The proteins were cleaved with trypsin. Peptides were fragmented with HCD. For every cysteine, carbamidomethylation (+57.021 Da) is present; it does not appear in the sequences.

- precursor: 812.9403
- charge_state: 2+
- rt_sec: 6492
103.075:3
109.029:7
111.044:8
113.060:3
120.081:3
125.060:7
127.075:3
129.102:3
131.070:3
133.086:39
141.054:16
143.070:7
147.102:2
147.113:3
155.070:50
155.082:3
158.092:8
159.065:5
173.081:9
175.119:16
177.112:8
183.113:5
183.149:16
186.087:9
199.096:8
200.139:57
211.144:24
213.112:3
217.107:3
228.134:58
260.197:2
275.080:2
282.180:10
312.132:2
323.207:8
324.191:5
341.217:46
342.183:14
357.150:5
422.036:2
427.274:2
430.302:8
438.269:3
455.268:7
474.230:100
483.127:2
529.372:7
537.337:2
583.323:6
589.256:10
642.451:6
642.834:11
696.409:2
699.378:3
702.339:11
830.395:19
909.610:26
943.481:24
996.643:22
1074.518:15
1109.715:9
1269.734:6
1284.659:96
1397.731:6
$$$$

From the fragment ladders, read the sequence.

A precursor at m/z 812.9403 with charge 2+ means a neutral mass of 1623.866 Da.

y ladder (C-terminus first), start = water + proton (19.018):
y1 175.119: +156.101 = R
y? 474.230: +299.111 = a gap of unknown composition
y? 589.256: +115.026 = D
y? 702.339: +113.083 = L/I
y? 830.395: +128.056 = Q
y? 943.481: +113.086 = L/I
y? 1074.518: +131.037 = M
y? 1284.659: +210.141 = a gap that could be L/I + P
y? 1397.731: +113.072 = L/I
MH+ - last y ion: 227.14 = a gap that could be A + R, or L/I + N, or Q + V

b series | from N-terminus | start H+ (1.007):
b2 228.134: +227.127 = a gap that could be A + R, or L/I + N, or Q + V
b3 341.217: +113.083 = L/I
b4 438.269: +97.052 = P

The complement of y 1074.518 lies 113.09 from b 438.269: L/I

Reading, N- to C-terminus: [gap 227.127]LPLMLQLD[gap 299.111]R (unresolved stretches are given as masses). L = Leu or Ile.

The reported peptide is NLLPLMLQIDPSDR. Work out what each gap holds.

227.127 = NL (calculated 227.127)
299.111 = PSD (calculated 299.112)
Total: 1623.865 Da calculated, 1623.866 Da from the precursor.

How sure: 99%
Fragment ions: 158.092 -> y1-NH3 | 175.119 -> y1 | 183.149 -> internal-LP-CO | 200.139 -> a2 | 211.144 -> internal-LP | 228.134 -> b2 | 323.207 -> b3-H2O | 324.191 -> b3-NH3 | 341.217 -> b3 | 342.183 -> internal-PLM | 438.269 -> b4 | 455.268 -> internal-LPLM | 474.230 -> y4 | 583.323 -> internal-PLMLQ | 589.256 -> y5 | 642.834 -> y11^2 | 696.409 -> internal-PLMLQI | 699.378 -> y12^2 | 702.339 -> y6 | 830.395 -> y7 | 943.481 -> y8 | 1074.518 -> y9 | 1284.659 -> y11 | 1397.731 -> y12